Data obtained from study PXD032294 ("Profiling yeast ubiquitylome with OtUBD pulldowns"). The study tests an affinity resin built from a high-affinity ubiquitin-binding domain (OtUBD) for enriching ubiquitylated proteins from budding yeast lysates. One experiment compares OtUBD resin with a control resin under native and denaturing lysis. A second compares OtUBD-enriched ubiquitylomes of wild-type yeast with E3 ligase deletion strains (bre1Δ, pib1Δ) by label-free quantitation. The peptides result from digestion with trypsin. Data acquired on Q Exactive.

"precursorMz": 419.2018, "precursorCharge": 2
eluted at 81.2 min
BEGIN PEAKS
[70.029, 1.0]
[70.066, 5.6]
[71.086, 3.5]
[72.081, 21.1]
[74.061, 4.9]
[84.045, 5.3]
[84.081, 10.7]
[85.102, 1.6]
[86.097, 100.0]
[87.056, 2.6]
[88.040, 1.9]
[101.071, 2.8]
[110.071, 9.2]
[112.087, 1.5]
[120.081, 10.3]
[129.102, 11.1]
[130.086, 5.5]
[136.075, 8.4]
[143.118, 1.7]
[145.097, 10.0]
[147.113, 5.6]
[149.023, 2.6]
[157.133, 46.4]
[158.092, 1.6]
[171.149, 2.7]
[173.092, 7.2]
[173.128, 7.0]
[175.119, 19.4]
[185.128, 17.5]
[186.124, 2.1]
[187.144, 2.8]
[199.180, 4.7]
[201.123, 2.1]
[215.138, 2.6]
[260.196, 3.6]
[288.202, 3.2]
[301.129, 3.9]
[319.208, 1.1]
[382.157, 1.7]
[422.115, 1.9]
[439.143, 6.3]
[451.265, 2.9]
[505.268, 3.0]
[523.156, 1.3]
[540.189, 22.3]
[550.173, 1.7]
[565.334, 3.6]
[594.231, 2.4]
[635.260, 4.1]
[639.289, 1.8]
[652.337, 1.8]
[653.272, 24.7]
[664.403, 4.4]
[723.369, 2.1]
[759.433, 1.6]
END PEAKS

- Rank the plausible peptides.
  ALLTC[+45.9877]DR
Estimated confidence: 99%

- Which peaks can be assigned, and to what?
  [(74.061, "immonium T"), (86.097, "immonium L/I"), (88.040, "immonium D"), (112.087, "immonium R-NH3"), (157.133, "a2"), (158.092, "y1-NH3"), (175.119, "y1"), (185.128, "b2"), (187.144, "internal LT-CO"), (215.138, "internal LT"), (422.115, "y3-NH3"), (439.143, "y3"), (540.189, "y4"), (635.260, "y5-H2O"), (653.272, "y5")]